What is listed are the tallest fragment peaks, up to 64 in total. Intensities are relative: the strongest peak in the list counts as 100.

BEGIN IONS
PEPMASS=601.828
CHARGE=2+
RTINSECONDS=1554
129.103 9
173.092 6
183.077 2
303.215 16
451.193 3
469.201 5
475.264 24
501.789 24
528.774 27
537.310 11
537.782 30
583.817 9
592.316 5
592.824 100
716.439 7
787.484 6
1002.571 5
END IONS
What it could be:
1) EAGGTALKGDRK: confident, 99%
Mods: none
Molecular formula: C49H87N17O18
Monoisotopic mass: 1201.6415 Da
Intensity explained: 84%
Cleavages seen: 7 of 11
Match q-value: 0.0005
Protein's organism: Pseudomonas putida
Precursor neutral mass: 1201.641 Da
Order not fixed by the main ion series: G3-T5, L7-K8, G9-D10
Fragment matches: 303.22 y_2; 475.26 y_4; 716.44 y_6; 787.48 y_7; 1002.57 y_10; 501.79 y_10++; 537.31 y_11++; 528.77 b_11++; 129.10 y_1-H2O; 183.08 b_2-H2O; 469.20 b_6-H2O; 173.09 a_2; 592.82 prec-H2O++

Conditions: Biological source: Pseudomonas putida KT2440. Recorded for this sample: strain: PaW85 (KT2440 isogenic); material: whole cells; genotype: wild type; medium: M9 glucose + casamino acids; time: mid-log phase. Proteolysis: trypsin. Data acquired on LTQ Orbitrap XL.